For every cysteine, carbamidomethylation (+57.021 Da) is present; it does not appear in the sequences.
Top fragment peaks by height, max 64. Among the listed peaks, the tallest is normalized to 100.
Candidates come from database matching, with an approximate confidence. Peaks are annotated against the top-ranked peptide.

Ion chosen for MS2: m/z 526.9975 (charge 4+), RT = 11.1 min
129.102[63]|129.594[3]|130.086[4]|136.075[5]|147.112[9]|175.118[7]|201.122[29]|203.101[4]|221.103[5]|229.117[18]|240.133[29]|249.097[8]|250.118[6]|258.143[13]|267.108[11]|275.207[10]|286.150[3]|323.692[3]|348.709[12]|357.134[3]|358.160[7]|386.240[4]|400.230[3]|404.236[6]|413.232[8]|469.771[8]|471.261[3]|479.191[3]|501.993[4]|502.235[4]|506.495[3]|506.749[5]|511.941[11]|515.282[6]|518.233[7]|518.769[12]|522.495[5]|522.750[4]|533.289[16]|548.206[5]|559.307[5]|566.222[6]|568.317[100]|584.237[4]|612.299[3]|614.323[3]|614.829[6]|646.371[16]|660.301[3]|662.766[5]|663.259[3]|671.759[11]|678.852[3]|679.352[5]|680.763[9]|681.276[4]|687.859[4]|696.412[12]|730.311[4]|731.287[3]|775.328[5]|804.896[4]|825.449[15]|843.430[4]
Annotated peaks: 129.10 y1-H2O; 129.59 y2-NH3++; 130.09 y1-NH3; 147.11 y1; 249.10 b2-H2O; 258.14 y4-H2O++; 267.11 b2; 275.21 y2; 323.69 y5++; 357.13 b6-H2O++; 386.24 y3-H2O; 479.19 b4-H2O; 515.28 y4-H2O; 522.50 precursor-H2O++++; 522.75 precursor-NH3++++; 533.29 y4; 559.31 y9++; 566.22 b5-H2O; 584.24 b5; 614.32 y10-H2O++; 614.83 y10-NH3++; 646.37 y5; 671.76 b11-H2O++; 678.85 y11-H2O++; 679.35 y11-NH3++; 680.76 b11++; 687.86 y11++; 730.31 b12++; 804.90 y13++
Proposed peptide: EHTESM(+15.99)EQDKEVLEEKK
Estimated probability: 99%
Mods: oxidation on M6
Monoisotopic mass: 2103.9630 Da
Share of listed intensity explained: 41%
Protein's organism: Caenorhabditis elegans
Residues the ladder does not order: E1-H2, T3-E4, E7-Q8, D9-E11

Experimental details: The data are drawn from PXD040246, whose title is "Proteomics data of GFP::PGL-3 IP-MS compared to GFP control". The sample was prepared from Caenorhabditis elegans. The sample: material: embryos; treatment: heat stress (26 °C); extract: GFP-Trap immunoprecipitation. Enzyme: trypsin. These are HCD spectra acquired on Orbitrap Exploris 480.